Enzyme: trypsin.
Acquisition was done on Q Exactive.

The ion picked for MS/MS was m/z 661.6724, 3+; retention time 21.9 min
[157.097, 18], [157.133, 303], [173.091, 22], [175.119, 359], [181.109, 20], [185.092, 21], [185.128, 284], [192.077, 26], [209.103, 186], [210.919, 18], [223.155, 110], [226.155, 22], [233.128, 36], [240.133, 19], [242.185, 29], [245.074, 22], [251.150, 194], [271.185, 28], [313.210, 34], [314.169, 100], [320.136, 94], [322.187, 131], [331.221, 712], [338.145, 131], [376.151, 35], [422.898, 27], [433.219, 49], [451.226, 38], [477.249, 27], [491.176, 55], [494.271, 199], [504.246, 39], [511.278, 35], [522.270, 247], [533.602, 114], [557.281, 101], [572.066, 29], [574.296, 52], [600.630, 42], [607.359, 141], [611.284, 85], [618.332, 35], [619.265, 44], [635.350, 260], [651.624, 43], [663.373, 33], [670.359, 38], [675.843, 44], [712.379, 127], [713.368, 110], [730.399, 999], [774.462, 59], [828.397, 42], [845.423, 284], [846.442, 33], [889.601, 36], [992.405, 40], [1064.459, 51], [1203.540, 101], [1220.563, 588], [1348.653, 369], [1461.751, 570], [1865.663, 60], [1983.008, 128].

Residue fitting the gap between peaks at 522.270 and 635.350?
Difference 113.080, in line with leucine or isoleucine (L/I) (residue mass 113.084).

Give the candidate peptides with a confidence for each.
ALEAHLKPYDDGVQDRR
P(correct): 99%
Lower-ranked matches: none found

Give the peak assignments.
ion	m/z
int GV	157.10
a2+	157.13
y1+	175.12
int AH-CO	181.11
b2+	185.13
int AH	209.10
int HL-CO	223.16
int KP	226.16
int LK	242.19
int HL	251.15
y2-H2O+	313.21
b3+	314.17
int EAH-H2O	320.14
int AHL	322.19
y2+	331.22
int EAH	338.15
int PYD	376.15
int LEAH	451.23
int PYDD	491.18
a5+	494.27
int KPYD	504.25
b5+	522.27
y4-NH3+	557.28
y4+	574.30
a6+	607.36
b6+	635.35
y6-H2O+	712.38
y6-NH3+	713.37
y6+	730.40
y7-NH3+	828.40
y7+	845.42
y10-NH3+	1203.54
y10+	1220.56
y11+	1348.65
y12+	1461.75
precursor+	1983.01

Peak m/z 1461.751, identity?
The peak at m/z 1461.751 belongs to y12+, i.e. the last 12 residues (LKPYDDGVQDRR), charge 1+.